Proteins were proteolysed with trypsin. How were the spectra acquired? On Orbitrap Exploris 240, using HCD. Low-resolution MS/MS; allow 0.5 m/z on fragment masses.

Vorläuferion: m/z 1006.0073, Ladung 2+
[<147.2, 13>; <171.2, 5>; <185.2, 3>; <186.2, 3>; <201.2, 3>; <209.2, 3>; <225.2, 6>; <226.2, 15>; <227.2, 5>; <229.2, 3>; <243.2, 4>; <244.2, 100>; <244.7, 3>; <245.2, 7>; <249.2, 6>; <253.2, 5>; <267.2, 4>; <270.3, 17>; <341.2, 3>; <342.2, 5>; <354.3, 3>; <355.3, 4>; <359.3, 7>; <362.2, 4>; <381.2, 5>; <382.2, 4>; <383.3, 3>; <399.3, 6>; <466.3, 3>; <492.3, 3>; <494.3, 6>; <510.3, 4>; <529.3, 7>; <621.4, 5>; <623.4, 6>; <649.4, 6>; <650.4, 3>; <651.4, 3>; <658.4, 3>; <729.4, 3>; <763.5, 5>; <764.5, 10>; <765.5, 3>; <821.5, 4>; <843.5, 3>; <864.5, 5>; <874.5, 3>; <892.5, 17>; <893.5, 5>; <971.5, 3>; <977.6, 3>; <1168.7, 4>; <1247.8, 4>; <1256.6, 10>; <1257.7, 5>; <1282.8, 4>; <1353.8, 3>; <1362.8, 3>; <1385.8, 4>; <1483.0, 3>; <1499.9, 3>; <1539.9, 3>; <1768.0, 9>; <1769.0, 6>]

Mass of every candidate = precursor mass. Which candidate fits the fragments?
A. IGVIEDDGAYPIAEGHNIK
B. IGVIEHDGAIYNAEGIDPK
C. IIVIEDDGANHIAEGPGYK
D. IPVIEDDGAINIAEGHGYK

IGVIEHDGAIYNAEGIDPK, listed as B.

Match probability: 0.99
Annotation: [(147.2, "y1+"), (171.2, "b2+"), (226.2, "y2-H2O+"), (244.2, "y2+"), (253.2, "b3-NH3+"), (270.3, "b3+"), (341.2, "y3-H2O+"), (342.2, "y3-NH3+"), (355.3, "a4+"), (359.3, "y3+"), (383.3, "b4+"), (494.3, "b5-H2O+"), (529.3, "y5+"), (621.4, "a6+"), (649.4, "b6+"), (650.4, "b6+ M+1"), (658.4, "y6+"), (729.4, "y7+"), (764.5, "b7+"), (765.5, "b7+ M+1"), (821.5, "b8+"), (843.5, "y8+"), (864.5, "a9+"), (874.5, "b9-H2O+"), (892.5, "b9+"), (893.5, "b9+ M+1"), (977.6, "a10+"), (1168.7, "b11+"), (1247.8, "y12+"), (1282.8, "b12+"), (1353.8, "b13+"), (1362.8, "y13+"), (1499.9, "y14+"), (1539.9, "b15+"), (1768.0, "b17+"), (1769.0, "b17+ M+1")]